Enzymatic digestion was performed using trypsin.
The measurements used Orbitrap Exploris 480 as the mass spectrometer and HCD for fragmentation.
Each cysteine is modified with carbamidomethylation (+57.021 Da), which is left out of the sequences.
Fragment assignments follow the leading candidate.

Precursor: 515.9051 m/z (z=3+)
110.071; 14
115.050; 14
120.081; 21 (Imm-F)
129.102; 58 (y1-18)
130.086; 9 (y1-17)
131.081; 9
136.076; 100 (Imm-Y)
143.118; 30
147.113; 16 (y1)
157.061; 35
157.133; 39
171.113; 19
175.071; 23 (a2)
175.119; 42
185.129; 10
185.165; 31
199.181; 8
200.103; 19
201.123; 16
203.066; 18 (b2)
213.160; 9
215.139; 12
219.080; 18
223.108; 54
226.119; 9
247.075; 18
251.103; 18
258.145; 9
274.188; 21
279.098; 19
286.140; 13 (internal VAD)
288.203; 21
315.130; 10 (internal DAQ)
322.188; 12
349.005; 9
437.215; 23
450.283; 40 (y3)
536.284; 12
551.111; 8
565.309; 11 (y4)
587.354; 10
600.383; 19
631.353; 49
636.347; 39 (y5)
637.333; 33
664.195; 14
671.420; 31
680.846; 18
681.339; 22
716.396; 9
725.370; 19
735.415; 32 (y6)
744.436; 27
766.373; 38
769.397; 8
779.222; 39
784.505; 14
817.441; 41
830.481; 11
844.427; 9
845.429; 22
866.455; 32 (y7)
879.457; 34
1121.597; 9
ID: SDYDAQMVADFRK (prob. 0.99)
Mods: none
Formula: C66H100N18O23S
Monoisotopic mass: 1544.6929 Da
Precursor error: +0.3 ppm
Bonds covered: 7 of 12
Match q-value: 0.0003